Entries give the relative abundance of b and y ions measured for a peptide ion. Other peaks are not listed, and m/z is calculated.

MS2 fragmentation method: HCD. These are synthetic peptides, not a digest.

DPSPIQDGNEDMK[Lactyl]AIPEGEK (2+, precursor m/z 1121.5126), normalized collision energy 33
147.113   639 y1, 333.177   1692 y3, 559.272   10000 y5, 672.356   850 y6, 743.393   731 y7,
943.509   489 y8, 1432.662   506 y12, 1489.684   650 y13, 1604.711   537 y14

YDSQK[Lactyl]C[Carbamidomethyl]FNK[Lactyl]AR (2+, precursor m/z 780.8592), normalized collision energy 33
175.119   10000 y1, 246.156   3865 y2, 279.098   7412 b2, 446.272   3191 y3, 560.315   6226 y4,
707.383   8735 y5

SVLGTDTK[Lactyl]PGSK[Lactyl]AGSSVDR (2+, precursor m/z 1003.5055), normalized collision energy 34
175.119   1519 y1, 187.108   964 b2, 290.146   220 y2, 300.192   253 b3, 357.213   154 b4,
458.261   134 b5, 476.246   233 y4, 563.278   138 y5, 566.783   378 y11(2+), 620.300   791 y6,
691.337   938 y7, 891.453   485 y8, 978.485   200 y9, 1035.506   554 y10, 1115.558   541 b11,
1132.559   10000 y11, 1332.675   822 y12, 1433.723   630 y13, 1548.750   577 y14, 1649.798   170 y15,
1706.819   433 y16

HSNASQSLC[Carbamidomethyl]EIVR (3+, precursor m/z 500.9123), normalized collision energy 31
175.119   2734 y1, 194.139   51 y3(2+), 225.098   845 b2, 249.109   724 b5(2+), 274.187   1302 y2,
338.676   435 y5(2+), 339.141   1462 b3, 356.654   862 b7(2+), 387.271   1392 y3, 410.178   2341 b4,
497.210   1970 b5, 516.314   3450 y4, 625.269   1382 b6, 676.345   10000 y5, 712.301   1522 b7,
789.429   1404 y6, 825.385   475 b8, 876.461   3286 y7, 985.416   108 b9, 1004.519   378 y8,
1114.458   340 b10

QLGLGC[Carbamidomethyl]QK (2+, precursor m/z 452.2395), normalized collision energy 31
147.113   1952 y1, 242.150   1151 b2, 246.615   76 y4(2+), 275.171   1011 y2, 299.171   285 b3,
303.157   487 y5(2+), 331.668   112 y6(2+), 412.255   184 b4, 435.202   3682 y3, 492.223   10000 y4,
605.308   1200 y5, 629.308   454 b6, 662.329   8198 y6, 757.366   146 b7, 775.413   502 y7

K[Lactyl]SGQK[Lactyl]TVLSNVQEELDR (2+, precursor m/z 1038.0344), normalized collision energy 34
175.119   5757 y1, 288.155   1903 b2, 290.146   1204 y2, 345.177   1517 b3, 403.230   1482 y3,
473.235   3582 b4, 532.273   1619 y4, 661.315   1361 y5, 673.352   1270 b5, 774.399   493 b6,
789.374   2450 y6, 888.442   1436 y7, 1002.485   2717 y8, 1089.517   10000 y9, 1187.627   820 b10,
1202.601   9756 y10, 1301.670   5220 y11, 1402.717   7651 y12, 1602.833   3103 y13, 1787.913   908 y15,
1874.945   449 y16, 1900.950   416 b16

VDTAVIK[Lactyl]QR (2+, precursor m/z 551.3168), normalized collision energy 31
175.119   2264 y1, 215.103   3669 b2, 303.178   1396 y2, 308.692   239 y4(2+), 316.150   1982 b3,
358.227   381 y5(2+), 387.187   3083 b4, 393.745   54 y6(2+), 400.232   36 b7(2+), 444.269   293 y7(2+),
486.256   1210 b5, 503.294   4783 y3, 599.340   290 b6, 616.378   10000 y4, 715.446   7266 y5,
786.483   3538 y6, 799.456   140 b7, 887.531   3372 y7, 1002.558   2423 y8